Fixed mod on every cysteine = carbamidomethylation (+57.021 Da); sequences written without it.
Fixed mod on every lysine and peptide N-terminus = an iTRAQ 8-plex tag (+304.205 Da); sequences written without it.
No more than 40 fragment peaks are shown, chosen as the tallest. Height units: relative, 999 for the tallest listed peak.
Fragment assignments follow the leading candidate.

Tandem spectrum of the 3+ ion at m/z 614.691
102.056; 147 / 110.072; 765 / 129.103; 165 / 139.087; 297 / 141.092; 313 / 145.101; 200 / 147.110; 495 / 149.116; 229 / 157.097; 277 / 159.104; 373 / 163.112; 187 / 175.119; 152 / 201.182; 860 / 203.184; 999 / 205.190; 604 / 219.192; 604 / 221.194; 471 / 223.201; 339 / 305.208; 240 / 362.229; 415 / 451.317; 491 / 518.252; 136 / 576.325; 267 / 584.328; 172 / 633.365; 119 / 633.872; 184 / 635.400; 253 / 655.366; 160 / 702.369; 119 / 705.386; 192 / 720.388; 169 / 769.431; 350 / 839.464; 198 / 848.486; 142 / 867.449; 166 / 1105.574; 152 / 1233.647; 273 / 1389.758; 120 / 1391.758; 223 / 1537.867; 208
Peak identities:
451.317,y1 +K
635.400,y3 +PS
633.872,y9 2+
362.229,b1 +G
576.325,b3 +VD
720.388,b5 +GS
867.449,b6 +F
1391.758,b11
702.369,b5-H2O
Sequence: GVDGSFLARPSK (0.99)
Modified residues: only the fixed ones; Cleavages seen: 6 of 11

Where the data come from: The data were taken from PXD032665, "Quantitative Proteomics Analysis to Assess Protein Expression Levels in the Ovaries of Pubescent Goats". organism=Capra hircus. Conditions of this sample: strain: Anhui white goat; material: ovary; itraq mix: prepubertal and pubertal ovaries. Protease for the digest: trypsin. Instrument used: Q Exactive HF.